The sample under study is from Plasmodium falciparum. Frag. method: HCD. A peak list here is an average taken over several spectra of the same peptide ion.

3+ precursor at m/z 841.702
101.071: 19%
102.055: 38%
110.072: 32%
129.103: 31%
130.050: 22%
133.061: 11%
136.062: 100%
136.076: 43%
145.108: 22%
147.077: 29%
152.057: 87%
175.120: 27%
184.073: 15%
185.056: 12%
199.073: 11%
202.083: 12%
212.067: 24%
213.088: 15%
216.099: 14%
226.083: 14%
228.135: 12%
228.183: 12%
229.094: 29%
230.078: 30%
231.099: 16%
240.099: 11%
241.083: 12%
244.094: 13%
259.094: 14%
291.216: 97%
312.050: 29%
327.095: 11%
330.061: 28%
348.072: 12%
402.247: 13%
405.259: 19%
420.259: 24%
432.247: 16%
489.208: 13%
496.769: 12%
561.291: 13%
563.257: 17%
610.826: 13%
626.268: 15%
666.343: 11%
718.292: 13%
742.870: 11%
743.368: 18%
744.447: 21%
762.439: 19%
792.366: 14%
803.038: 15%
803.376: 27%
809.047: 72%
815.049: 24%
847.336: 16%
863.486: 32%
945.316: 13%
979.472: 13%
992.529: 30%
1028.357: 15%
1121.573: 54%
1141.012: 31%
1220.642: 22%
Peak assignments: 175.12 y1 +R; 762.44 y5; 863.49 y6 +T; 432.25 y6++; 992.53 y7 +E; 496.77 y7++; 1121.57 y8 +E; 561.29 y8++; 1220.64 y9 +V; 610.83 y9++; 945.32 b6; 666.34 y10-NH3++; 718.29 b5-H3PO4; 847.34 b6-H3PO4; 1028.36 b7-H2O; 809.05 p-H3PO4+++; 101.07 imm Q; 102.06 imm E; 145.11 cleaved tag
Call: [+144.1021]-S[+79.9663]NTC[+57.0215]EETEQVEETSNNK[+144.1021]R
Confidence: 0.60
Not ruled out: [+144.1021]-SNT[+79.9663]C[+57.0215]EETEQVEETSNNK[+144.1021]R [0.25]
The doubt is over which residue is modified.